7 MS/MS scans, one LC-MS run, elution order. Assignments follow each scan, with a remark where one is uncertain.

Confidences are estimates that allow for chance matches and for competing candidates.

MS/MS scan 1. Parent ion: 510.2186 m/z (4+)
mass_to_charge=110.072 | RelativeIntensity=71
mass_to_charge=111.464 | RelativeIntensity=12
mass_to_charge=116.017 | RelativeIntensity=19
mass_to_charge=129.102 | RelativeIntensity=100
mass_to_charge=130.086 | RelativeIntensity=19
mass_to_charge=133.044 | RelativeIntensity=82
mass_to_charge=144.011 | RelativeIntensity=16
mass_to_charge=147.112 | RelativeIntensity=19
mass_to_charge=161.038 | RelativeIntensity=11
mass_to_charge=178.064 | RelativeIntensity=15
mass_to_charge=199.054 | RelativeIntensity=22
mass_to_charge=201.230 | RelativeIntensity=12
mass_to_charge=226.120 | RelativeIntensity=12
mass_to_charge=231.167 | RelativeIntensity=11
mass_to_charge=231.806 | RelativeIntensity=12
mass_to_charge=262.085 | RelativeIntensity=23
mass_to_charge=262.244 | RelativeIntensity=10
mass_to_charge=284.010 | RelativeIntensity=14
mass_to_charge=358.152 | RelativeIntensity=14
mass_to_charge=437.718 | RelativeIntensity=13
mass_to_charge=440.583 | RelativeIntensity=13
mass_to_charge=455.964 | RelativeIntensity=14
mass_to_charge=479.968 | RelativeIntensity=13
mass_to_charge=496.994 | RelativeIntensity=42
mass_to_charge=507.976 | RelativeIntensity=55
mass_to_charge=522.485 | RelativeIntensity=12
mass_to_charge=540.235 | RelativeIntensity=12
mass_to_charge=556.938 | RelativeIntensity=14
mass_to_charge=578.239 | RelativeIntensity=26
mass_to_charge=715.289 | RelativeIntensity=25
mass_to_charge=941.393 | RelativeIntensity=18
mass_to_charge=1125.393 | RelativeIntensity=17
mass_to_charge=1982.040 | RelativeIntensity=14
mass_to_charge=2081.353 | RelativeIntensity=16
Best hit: C[Carbamidomethyl]EPARC[Carbamidomethyl]PPQPEHC[Carbamidomethyl]EGGR at M+1
Conf.: possible, 60%
Not ruled out: nothing close
Fragment annotation:
a1: 133.044
imm. H: 110.072
y5: 578.239
y6: 715.289
a2: 262.085
y8: 941.393
y6(2+): 358.152

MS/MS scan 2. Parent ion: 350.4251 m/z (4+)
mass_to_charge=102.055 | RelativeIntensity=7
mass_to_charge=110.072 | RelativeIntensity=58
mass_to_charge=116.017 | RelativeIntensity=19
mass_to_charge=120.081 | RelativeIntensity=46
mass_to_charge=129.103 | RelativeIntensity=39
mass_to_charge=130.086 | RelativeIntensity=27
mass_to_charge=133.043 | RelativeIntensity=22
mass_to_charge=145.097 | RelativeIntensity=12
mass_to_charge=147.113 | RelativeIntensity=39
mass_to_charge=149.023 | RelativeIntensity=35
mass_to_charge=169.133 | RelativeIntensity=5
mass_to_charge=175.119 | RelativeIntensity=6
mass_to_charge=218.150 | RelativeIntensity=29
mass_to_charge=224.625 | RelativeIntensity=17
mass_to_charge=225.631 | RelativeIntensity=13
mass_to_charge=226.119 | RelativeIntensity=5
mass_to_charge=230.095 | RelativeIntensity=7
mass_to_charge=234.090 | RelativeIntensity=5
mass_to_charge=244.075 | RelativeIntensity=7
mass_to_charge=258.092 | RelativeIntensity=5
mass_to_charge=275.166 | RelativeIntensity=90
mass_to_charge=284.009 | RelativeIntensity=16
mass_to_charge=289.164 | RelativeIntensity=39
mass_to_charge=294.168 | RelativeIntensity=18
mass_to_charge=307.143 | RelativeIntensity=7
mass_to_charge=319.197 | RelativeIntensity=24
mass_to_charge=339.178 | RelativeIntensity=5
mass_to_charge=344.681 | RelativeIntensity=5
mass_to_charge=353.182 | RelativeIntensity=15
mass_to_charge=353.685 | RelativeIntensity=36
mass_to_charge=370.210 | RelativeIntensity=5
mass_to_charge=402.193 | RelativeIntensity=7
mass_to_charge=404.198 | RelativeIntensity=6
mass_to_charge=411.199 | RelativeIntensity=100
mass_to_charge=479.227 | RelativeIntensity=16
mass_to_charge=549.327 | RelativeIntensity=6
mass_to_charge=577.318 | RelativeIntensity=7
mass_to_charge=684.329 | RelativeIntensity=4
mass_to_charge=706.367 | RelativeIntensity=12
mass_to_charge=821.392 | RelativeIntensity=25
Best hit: VDYKADEWLMK at M+1
Conf.: likely, 80%
Not ruled out: nothing close
Fragment annotation:
y6(2+): 411.199
y1-H2O: 129.103
y1: 147.113
y4(2+): 289.164
y5(2+): 353.685
y1-NH3: 130.086
y6: 821.392
y5: 706.367
y4: 577.318
imm. E: 102.055
y6-H2O(2+): 402.193
y5-H2O(2+): 344.681

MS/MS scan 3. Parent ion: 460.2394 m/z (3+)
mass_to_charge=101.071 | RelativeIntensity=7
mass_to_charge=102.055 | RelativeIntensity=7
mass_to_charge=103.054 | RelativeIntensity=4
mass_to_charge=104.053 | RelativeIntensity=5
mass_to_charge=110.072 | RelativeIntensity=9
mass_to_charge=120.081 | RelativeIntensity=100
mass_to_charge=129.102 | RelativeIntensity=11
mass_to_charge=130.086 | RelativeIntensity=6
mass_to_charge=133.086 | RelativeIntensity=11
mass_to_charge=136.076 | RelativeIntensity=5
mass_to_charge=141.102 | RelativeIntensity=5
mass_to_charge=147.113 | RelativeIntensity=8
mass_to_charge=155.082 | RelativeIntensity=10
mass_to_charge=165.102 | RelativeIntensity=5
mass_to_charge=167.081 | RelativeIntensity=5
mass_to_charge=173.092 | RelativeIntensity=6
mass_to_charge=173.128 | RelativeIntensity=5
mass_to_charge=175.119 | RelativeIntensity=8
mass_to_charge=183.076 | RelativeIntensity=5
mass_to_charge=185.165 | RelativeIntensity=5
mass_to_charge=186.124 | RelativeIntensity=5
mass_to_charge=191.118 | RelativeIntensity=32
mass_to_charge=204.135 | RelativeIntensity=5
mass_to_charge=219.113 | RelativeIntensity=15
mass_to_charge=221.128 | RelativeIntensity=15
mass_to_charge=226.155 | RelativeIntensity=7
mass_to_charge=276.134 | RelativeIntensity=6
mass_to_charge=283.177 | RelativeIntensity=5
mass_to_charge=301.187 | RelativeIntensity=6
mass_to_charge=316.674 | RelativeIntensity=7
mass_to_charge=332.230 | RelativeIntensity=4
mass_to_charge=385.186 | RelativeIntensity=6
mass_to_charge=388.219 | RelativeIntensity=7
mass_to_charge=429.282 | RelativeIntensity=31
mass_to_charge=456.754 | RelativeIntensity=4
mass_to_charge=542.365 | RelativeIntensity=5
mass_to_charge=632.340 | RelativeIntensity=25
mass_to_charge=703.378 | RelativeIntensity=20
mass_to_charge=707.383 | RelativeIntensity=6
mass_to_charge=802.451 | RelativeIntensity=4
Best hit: EATFQMELPK[Carbamidomethyl]K
Conf.: likely, 75%
Not ruled out: nothing close
Fragment annotation:
imm. F: 120.081
y3: 429.282
y1-H2O: 129.102
y1: 147.113
imm. Q: 101.071
a1: 102.055
y1-NH3: 130.086
a2: 173.092
int FQ: 276.134
b2-H2O: 183.076
y4: 542.365
int PK[Carbamidomethyl]: 283.177
imm. M: 104.053
y2: 332.230
y7-H2O(2+): 456.754
y6: 802.451

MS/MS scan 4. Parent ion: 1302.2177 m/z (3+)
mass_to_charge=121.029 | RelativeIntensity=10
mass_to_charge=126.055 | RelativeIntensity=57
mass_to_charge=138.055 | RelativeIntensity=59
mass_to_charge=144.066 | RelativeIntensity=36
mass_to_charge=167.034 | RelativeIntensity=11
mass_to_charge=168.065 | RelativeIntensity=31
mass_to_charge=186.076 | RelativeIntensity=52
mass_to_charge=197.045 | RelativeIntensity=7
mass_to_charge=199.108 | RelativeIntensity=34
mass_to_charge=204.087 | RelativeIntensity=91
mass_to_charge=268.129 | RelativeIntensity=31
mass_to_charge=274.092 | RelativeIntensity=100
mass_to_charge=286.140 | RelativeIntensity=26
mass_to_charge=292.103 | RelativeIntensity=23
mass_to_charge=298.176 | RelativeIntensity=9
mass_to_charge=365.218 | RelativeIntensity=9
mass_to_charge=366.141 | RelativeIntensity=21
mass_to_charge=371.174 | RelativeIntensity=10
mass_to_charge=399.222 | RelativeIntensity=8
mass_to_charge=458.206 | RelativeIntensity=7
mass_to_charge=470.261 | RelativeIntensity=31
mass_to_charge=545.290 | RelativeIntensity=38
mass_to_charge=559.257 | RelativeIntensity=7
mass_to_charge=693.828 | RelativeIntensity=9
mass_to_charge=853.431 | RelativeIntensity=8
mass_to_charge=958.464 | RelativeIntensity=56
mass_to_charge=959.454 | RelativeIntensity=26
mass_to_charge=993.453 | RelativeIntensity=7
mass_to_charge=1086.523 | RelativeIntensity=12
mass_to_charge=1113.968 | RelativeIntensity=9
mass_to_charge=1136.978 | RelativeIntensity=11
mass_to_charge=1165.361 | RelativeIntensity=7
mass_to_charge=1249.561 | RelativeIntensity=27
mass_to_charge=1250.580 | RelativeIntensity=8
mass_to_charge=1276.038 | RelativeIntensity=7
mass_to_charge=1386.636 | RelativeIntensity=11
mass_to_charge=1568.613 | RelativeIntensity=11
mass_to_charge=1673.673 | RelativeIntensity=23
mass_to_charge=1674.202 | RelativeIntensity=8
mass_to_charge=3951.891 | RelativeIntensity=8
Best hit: TPSIC[Carbamidomethyl]PLFC[Carbamidomethyl]DYYN[Deamidated]PEGQC[Carbamidomethyl]EWHYQPC[Carbamidomethyl]GVPC[Carbamidomethyl]LR
Conf.: likely, 80%
Not ruled out: nothing close
Fragment annotation:
y8: 958.464
y4: 545.290
b2: 199.108
b3-H2O: 268.129
y10: 1249.561
b3: 286.140
y26(2+): 1673.673
y9: 1086.523
y18(2+): 1136.978
y11: 1386.636
y24(2+): 1568.613
int IC[Carbamidomethyl]P: 371.174
y11(2+): 693.828
int PSI: 298.176
b4: 399.222
int PSIC[Carbamidomethyl]: 458.206
b5: 559.257
y20(2+): 1276.038

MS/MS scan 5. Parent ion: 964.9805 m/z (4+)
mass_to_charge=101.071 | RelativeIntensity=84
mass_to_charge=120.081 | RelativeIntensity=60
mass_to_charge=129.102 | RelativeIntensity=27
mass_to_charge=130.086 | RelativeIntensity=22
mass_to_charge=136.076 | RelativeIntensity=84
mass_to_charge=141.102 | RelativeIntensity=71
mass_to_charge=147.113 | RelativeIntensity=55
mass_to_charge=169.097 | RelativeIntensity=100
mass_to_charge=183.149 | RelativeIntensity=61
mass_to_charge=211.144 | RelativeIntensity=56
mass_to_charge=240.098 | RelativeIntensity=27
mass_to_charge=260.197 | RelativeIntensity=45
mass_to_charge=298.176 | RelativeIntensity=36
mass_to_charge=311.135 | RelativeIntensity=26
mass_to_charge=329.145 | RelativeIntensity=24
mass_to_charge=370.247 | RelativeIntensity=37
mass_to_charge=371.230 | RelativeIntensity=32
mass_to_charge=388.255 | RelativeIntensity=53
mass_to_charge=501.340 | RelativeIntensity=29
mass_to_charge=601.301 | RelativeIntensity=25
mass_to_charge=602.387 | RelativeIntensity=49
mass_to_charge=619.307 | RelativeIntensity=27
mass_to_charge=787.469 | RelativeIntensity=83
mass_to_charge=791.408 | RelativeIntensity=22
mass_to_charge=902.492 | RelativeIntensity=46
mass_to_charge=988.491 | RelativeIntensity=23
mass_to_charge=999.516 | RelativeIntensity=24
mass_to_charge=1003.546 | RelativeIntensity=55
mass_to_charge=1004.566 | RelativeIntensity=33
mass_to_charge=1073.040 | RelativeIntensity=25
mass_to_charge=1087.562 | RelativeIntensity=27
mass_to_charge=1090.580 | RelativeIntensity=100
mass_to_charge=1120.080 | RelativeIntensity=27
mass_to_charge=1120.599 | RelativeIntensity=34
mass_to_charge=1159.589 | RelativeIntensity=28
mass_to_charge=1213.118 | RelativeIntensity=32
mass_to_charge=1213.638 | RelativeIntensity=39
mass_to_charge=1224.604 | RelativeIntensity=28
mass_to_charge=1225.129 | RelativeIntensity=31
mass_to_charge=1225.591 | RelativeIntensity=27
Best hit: N[Deamidated]LLPNIESPVTRQEKM[Oxidation]ATVWDEAEQDGIGEEVLK at M+1
Conf.: unlikely, 30%
Not ruled out: NLLPN[Deamidated]IESPVTRQEKM[Oxidation]ATVWDEAEQDGIGEEVLK at M+1 (unlikely, 15%); NLLPNIESPVTRQEKM[Oxidation]ATVWDEAEQDGIGEEVLK at M+2 (unlikely, 5%)
Fragment annotation under the best match:
imm. Q: 101.071
y7: 787.469
y1: 147.113
y2: 260.197
y10: 1087.562
y1-H2O: 129.102
y1-NH3: 130.086

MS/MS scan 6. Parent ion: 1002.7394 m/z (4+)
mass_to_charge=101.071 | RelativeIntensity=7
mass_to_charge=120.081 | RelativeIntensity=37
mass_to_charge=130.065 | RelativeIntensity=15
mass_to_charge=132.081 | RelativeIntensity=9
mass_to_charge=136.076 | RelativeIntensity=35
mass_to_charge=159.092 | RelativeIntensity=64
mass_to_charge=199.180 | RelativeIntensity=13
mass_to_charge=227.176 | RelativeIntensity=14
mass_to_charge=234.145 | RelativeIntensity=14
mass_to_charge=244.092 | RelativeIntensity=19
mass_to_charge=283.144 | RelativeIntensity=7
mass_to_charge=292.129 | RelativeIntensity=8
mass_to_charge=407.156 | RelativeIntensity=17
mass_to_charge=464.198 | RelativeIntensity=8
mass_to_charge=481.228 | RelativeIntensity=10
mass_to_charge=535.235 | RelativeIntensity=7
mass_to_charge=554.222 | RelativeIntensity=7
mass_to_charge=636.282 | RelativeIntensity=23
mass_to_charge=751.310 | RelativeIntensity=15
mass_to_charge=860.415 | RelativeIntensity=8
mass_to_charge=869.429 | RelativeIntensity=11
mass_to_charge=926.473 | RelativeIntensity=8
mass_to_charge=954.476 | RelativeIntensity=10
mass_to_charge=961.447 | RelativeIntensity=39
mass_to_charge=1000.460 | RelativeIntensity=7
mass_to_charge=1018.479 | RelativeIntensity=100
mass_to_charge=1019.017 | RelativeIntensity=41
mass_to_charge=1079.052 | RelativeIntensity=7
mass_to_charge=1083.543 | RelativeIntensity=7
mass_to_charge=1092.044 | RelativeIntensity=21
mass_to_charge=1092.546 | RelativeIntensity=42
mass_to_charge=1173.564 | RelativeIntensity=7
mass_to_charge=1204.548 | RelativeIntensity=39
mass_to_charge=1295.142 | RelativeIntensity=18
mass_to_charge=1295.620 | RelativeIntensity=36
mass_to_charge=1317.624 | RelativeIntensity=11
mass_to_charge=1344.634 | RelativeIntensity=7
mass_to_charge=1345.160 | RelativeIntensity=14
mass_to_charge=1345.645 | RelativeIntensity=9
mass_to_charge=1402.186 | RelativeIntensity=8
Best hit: no confident match

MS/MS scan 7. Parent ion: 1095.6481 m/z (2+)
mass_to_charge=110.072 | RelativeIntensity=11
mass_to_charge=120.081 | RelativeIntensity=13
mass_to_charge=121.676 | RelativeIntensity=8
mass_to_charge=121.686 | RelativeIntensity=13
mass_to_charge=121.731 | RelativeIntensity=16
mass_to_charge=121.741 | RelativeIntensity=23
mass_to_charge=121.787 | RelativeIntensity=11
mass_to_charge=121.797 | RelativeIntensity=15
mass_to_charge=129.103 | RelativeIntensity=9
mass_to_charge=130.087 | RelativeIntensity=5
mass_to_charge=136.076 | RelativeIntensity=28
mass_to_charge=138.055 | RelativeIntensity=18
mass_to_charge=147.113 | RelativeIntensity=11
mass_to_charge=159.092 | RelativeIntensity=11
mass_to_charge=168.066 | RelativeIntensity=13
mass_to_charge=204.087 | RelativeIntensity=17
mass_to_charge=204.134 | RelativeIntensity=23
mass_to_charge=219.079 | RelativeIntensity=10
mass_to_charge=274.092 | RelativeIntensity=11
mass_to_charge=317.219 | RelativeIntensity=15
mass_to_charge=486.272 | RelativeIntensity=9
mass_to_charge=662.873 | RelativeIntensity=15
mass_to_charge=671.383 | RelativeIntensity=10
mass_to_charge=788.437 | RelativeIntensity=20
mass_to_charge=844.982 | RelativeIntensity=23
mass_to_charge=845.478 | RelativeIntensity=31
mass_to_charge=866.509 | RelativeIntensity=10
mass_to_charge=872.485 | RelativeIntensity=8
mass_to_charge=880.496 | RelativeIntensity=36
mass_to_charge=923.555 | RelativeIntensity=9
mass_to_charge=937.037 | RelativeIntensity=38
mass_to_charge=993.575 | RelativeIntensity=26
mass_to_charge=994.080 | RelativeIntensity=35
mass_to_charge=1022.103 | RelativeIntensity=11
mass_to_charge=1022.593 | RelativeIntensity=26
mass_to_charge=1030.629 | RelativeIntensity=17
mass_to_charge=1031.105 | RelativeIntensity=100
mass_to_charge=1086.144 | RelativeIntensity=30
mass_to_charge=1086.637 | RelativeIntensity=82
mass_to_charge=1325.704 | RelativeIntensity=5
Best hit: ELRRPYTVAIAAYALALLGK at M+1
Conf.: probable, 90%
Not ruled out: nothing close
Residues whose order the peaks leave open: L2-A12, Y13-A14
Fragment annotation:
parent-NH3(2+): 1086.637
b17(2+): 937.037
b16(2+): 880.496
b18(2+) isotope: 994.080
b15(2+) isotope: 845.478
parent-H2O(2+): 1086.144
imm. Y: 136.076
b18(2+): 993.575
b15(2+): 844.982
y2: 204.134
b14(2+): 788.437
y19(2+): 1030.629
y3: 317.219
b12-NH3(2+): 662.873
y1: 147.113
b19(2+): 1022.103
b12(2+): 671.383
y1-H2O: 129.103
y1-NH3: 130.087

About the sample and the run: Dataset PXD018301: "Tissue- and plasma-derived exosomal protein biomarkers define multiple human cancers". Organisms in this study: Homo sapiens and Mus musculus. The study profiles the proteome of exosomes and exomeres from cancer cell lines, tissue explants, plasma and other bodily fluids to find pan-exosome markers and cancer-specific exosomal protein biomarkers. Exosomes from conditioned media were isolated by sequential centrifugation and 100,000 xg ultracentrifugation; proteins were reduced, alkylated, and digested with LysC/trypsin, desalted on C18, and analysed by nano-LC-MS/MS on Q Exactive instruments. The sample: material: exosomes from cell culture supernatant; extract: sequential ultracentrifugation, tryptic digest. Digestion was done with trypsin. Fragmentation technique: HCD.